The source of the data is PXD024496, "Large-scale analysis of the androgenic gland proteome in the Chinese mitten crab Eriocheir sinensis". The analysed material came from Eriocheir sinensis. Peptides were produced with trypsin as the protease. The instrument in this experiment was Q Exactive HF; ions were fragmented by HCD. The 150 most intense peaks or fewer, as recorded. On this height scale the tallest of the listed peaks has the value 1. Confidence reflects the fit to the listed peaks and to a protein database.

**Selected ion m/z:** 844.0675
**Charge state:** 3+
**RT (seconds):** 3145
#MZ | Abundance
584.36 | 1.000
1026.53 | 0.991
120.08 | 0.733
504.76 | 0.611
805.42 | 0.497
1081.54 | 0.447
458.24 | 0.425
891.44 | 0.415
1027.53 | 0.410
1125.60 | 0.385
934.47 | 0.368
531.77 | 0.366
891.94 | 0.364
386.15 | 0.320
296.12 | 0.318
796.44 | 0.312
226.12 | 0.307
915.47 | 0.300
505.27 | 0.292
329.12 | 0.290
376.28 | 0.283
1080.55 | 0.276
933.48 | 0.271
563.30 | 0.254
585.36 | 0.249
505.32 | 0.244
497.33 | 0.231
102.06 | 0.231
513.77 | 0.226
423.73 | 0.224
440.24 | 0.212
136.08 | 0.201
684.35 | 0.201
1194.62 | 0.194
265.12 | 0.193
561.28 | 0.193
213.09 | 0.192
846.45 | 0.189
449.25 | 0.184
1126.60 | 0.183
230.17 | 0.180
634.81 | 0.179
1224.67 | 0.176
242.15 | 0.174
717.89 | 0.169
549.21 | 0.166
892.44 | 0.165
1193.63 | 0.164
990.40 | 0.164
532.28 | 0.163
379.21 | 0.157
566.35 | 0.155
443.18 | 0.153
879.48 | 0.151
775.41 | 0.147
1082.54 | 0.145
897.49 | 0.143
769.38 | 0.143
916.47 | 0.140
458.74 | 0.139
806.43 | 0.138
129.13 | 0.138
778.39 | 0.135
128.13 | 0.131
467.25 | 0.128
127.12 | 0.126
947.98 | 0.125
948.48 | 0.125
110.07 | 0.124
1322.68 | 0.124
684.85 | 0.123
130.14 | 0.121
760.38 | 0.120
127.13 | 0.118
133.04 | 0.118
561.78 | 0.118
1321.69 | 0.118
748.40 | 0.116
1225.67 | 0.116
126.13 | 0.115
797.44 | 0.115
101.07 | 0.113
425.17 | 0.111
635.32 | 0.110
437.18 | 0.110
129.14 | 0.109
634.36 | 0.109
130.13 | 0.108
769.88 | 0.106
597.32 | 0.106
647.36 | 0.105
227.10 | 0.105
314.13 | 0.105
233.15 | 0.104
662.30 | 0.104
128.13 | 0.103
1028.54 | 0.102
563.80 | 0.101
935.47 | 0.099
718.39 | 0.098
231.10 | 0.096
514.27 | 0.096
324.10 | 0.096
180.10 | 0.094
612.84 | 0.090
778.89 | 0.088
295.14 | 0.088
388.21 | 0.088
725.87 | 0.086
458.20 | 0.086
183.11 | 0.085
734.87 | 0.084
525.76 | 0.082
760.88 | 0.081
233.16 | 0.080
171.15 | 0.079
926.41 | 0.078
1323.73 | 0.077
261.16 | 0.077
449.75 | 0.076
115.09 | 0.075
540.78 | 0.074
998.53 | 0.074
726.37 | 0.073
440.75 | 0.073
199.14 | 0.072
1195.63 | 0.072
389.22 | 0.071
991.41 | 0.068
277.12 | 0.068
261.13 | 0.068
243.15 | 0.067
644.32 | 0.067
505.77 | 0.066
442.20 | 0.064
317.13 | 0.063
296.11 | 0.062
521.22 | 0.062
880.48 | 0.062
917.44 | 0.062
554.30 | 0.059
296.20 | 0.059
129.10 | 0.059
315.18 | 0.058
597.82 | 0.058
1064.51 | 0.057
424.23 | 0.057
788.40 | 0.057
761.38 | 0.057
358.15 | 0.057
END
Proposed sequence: [TMT6plex]-GPLSPDTEVVVGC[Carbamidomethyl]PQC[Carbamidomethyl]YLM[Oxidation]Y - 99%
Modifications: a TMT 6/10/11-plex tag on the N-terminus, carbamidomethylation on C13, carbamidomethylation on C16 and oxidation on M19; Bonds covered: 11 of 19; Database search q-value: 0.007; Protein: Triosephosphate isomerase (E2IQA7); Order not shown by the fragments: G1-L3, P5-D6, G12-C13, P14-Y17, M19-Y20
Matched peaks:
b4: 584.36
b8: 1026.53
b8 13C: 1027.53
b9: 1125.60
int. C[Carbamidomethyl]PQ: 386.15
int. PDT-H2O: 296.12
b6: 796.44
y2: 329.12
b4 13C: 585.36
b3: 497.33
imm. E: 102.06
imm. Y: 136.08
y2-CH4SO: 265.12
b9 13C: 1126.60
whole tag: 230.17
b10: 1224.67
int. PQC[Carbamidomethyl]Y: 549.21
y7: 990.40
b4-H2O: 566.35
int. PDTE: 443.18
b7-H2O: 879.48
b7: 897.49
tag reporter: 129.13
tag reporter: 128.13
tag reporter: 127.12
tag reporter: 130.14
tag reporter: 127.13
imm. C(cam): 133.04
b10 13C: 1225.67
tag reporter: 126.13
b6 13C: 797.44
imm. Q: 101.07
int. C[Carbamidomethyl]YL: 437.18
tag reporter: 129.14
tag reporter: 130.13
int. PDT: 314.13
int. PQC[Carbamidomethyl]YL: 662.30
tag reporter: 128.13
b8 13C2: 1028.54
y7-CH4SO: 926.41
b11: 1323.73
a8: 998.53
y7 13C: 991.41
y3: 442.20
int. VGC[Carbamidomethyl]: 317.13
b7-H2O 13C: 880.48